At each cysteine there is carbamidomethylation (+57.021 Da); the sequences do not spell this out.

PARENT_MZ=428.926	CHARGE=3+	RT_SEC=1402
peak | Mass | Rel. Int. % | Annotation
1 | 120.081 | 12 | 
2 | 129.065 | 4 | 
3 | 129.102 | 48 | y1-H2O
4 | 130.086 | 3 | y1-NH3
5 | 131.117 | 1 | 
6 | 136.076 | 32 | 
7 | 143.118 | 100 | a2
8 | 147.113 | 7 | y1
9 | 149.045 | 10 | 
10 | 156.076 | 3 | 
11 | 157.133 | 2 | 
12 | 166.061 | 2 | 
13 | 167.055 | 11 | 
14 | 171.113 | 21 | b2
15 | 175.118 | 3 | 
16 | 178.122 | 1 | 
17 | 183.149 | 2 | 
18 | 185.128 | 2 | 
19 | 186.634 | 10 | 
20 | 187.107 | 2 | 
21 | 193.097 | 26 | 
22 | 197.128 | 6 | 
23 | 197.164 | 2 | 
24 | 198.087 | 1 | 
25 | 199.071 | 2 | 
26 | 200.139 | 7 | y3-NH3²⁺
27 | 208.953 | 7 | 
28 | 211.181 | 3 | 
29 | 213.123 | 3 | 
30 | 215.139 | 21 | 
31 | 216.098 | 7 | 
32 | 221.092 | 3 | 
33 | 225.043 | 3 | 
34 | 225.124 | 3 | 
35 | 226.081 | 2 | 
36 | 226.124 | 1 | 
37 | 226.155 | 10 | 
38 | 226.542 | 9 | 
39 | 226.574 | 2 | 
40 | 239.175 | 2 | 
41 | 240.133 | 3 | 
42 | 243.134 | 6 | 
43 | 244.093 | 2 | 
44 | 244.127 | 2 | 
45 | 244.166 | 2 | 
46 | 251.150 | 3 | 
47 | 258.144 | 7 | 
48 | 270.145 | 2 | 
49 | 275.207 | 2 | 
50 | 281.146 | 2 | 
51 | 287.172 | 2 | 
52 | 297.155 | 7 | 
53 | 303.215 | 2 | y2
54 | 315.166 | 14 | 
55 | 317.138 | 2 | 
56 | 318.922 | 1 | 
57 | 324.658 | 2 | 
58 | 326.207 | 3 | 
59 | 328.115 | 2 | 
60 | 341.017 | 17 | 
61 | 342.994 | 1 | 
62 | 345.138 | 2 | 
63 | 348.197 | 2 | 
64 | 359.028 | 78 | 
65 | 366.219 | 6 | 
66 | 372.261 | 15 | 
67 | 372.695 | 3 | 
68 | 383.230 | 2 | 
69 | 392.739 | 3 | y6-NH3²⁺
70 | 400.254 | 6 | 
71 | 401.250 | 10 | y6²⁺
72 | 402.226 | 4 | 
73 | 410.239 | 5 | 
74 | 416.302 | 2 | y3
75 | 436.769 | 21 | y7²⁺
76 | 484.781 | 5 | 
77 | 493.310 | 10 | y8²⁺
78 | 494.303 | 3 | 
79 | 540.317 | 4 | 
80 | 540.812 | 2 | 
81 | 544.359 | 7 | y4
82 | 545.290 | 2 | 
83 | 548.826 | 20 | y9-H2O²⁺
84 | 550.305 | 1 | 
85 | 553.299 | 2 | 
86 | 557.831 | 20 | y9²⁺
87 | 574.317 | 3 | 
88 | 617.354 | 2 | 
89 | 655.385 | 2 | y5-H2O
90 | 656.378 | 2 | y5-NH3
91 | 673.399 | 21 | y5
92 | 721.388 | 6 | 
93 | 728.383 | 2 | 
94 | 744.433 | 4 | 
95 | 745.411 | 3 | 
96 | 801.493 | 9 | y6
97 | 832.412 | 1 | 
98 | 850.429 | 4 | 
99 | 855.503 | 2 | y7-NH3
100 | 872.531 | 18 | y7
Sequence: GIEIAKEQLRK
ID confidence: very strong
Modified residues: none
Formula: C56H101N17O17
Calculated monoisotopic mass: 1283.7561 Da
Explained intensity: 42%
Bond coverage: 9 of 10
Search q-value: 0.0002
Taxon: Fervidobacterium changbaicum
Observed mass: 1283.756 Da
Order not shown by the fragments: G1-I2
Probably mixed in: GYTNEFSDPKK (3+), giving b2 221.092, y2 275.207, y3 372.261, y5 574.317, y6 721.388, y7 850.429

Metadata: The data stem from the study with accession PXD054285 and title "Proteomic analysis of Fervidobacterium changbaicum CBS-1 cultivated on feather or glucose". Organism(s): Fervidobacterium changbaicum. Experimental condition: strain: CBS-1; genome: CP026721. Digestion was done with trypsin. For these measurements the instrument was Orbitrap Exploris 480.